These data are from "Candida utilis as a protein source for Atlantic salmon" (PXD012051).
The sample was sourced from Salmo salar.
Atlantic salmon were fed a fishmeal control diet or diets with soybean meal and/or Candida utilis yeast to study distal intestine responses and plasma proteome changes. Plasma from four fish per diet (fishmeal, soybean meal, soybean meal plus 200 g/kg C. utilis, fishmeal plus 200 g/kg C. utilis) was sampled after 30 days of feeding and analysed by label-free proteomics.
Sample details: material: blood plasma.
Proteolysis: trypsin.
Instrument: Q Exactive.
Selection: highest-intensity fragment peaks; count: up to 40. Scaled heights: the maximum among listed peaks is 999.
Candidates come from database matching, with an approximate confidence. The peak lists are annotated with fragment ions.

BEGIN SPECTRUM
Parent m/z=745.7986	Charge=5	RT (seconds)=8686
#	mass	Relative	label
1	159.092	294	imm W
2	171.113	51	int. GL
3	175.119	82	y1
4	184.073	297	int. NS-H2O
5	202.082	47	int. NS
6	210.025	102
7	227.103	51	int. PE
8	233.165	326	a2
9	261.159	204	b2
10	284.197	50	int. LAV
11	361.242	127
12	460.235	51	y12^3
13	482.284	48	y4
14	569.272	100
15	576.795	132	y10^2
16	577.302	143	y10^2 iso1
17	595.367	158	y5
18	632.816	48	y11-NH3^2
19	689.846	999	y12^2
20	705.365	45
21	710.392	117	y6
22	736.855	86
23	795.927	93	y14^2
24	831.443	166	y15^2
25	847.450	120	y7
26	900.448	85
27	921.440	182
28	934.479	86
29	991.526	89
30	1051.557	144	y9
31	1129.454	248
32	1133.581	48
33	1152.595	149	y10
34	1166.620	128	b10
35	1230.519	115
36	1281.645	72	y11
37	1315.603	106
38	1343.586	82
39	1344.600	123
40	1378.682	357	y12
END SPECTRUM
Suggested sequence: LFAGLPHMWLLNLGWNSLAVLPETGFHDLHGLR
ID confidence: 0.90
PTMs: none; Molecular formula: C176H262N46O42S; Calculated mass: 3723.9500 Da; Mass error: +1.8 ppm; Matched intensity: 73%; Bonds covered: 13 of 32; Protein: Insulin-like growth factor-binding protein complex acid labile subunit (LOC106607361, A0A1S3S5X3); Location: 159-191; Taxon: Salmo salar; Precursor neutral mass: 3723.957 Da